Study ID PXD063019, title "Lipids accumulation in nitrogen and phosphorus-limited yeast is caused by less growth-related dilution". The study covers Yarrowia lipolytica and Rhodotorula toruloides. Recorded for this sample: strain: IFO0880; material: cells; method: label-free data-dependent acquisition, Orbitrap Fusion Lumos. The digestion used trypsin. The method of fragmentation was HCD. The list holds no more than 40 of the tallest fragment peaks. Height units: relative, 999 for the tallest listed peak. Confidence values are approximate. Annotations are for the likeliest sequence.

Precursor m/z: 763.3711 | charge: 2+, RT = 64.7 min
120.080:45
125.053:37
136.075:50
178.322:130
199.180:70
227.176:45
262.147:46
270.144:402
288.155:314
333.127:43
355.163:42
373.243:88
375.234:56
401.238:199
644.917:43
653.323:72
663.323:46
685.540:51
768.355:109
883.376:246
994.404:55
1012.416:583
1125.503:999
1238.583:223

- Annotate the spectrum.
  y2 262.147; y3 375.234; y5 653.323; y6 768.355; y7 883.376; y8 1012.416; y9 1125.503; y10 1238.583; b3 288.155; b4 401.238; y8-18 994.404; b3-18 270.144; a4 373.243; internal LI-28 199.180; internal LI 227.176; immonium Y 136.075

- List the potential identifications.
  SSLIIEDDYDLSR
Assignment confidence: 99%

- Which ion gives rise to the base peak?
  Peak at m/z 1125.503, assigned y9: the last 9 residues (IEDDYDLSR), charge 1+.

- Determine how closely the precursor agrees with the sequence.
  Calculated m/z: 763.3727; error: -2.0 ppm.

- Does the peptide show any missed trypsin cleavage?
  Zero.

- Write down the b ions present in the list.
  b3 and b4.